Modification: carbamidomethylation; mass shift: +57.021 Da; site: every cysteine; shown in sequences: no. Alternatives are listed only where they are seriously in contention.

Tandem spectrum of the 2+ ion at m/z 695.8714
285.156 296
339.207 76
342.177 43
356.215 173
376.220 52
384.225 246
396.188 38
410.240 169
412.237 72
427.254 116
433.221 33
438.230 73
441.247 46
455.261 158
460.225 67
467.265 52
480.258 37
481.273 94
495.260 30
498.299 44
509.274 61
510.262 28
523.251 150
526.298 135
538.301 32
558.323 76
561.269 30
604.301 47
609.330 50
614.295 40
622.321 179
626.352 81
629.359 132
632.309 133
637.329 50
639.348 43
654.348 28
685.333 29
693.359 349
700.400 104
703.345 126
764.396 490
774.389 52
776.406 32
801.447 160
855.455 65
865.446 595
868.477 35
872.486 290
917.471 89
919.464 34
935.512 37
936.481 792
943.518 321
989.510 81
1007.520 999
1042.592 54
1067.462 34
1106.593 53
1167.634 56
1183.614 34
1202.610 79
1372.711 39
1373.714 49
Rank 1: GLNVAATAAVM[Oxidation]AASK - 99%
Modified residues: oxidation on M11
Mass error: -0.3 ppm
Explained intensity: 74%
Residues whose order the peaks leave open: G1-N3, A12-K15
Ion assignments: 376.220 = y4, 523.251 = y5, 622.321 = y6, 693.359 = y7, 764.396 = y8, 865.446 = y9, 433.221 = y9^2, 936.481 = y10, 1007.520 = y11, 1106.593 = y12, 285.156 = b3, 384.225 = b4, 455.261 = b5, 526.298 = b6, 868.477 = b10, 558.323 = y6-CH4SO, 629.359 = y7-CH4SO, 700.400 = y8-CH4SO, 801.447 = y9-CH4SO, 872.486 = y10-CH4SO, 919.464 = y10-NH3, 460.225 = y10-NH3^2, 943.518 = y11-CH4SO, 989.510 = y11-H2O, 495.260 = y11-H2O^2, 1042.592 = y12-CH4SO, 1202.610 = y13-H2O, 438.230 = b5-NH3, 509.274 = b6-NH3, 609.330 = b7-H2O

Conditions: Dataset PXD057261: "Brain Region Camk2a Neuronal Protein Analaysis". The sample analysed here came from Mus musculus. The sample: extract: BONCAT-labelled protein enrichment (DBCO beads). Enzymatic digestion was performed using trypsin. Instrument | timsTOF Pro.